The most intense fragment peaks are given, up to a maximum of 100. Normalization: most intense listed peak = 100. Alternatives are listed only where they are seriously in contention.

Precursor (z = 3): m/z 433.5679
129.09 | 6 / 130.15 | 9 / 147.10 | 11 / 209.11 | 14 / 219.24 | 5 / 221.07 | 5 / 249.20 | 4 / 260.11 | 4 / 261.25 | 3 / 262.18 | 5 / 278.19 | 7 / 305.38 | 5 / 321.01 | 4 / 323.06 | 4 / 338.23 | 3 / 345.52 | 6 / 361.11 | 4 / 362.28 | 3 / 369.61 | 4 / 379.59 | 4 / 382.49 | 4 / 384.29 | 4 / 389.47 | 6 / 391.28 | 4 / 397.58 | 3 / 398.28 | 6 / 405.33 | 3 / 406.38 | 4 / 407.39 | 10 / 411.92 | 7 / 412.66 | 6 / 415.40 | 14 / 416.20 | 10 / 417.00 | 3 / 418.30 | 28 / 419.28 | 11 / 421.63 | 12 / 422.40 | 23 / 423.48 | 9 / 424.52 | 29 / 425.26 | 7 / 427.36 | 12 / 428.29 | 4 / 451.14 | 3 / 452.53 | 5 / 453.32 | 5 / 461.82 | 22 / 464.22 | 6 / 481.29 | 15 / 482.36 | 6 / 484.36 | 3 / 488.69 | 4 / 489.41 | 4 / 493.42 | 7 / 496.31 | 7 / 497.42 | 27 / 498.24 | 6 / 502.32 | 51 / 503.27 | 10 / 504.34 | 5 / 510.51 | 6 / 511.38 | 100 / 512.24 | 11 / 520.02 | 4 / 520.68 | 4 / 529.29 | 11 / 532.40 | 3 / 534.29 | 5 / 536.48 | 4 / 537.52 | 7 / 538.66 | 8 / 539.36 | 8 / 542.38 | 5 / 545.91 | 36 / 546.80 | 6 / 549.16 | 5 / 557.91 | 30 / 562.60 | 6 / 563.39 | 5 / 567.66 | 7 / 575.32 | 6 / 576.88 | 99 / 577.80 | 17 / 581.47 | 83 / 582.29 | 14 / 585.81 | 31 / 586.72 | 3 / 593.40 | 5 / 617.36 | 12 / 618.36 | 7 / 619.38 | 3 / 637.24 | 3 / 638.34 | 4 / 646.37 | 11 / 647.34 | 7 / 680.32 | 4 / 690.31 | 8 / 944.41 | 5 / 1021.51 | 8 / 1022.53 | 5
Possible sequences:
- HAELIRDSVMK: confident
Monoisotopic mass: 1297.6813 Da
Explained intensity: 45%
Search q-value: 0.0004
Residues whose order the peaks leave open: I5-D7
Explained peaks: {"y1-NH3": 130.15, "y1": 147.10, "b2": 209.11, "y2": 278.19, "b3": 338.23, "b7^2+": 418.30, "b4": 451.14, "b8^2+": 461.82, "y4": 464.22, "y8^2+": 481.29, "b9-H2O^2+": 502.32, "b9^2+": 511.38, "y9^2+": 545.91, "b10^2+": 576.88, "y10^2+": 581.47, "b9": 1021.51, "b9 iso1": 1022.53}

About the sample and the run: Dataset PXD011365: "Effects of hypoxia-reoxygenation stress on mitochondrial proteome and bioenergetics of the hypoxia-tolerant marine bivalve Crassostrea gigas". The sample comes from Magallana gigas. The study asks how hypoxia-reoxygenation stress changes mitochondrial function and the mitochondrial proteome and phosphoproteome of the hypoxia-tolerant Pacific oyster. Gill mitochondria from oysters exposed to normoxia (control), 24 h hypoxia, or hypoxia followed by 1 h reoxygenation were analysed. Total mitochondrial proteome (n=3 per condition) and phosphoprotein-enriched fractions (n=5 per condition) were measured. Recorded for this sample: material: gill mitochondria; extract: phosphoprotein-enriched mitochondrial proteins. Digestion: trypsin. Tandem mass spectra were obtained by CID. The fragment scans are low resolution (about ±0.5 m/z).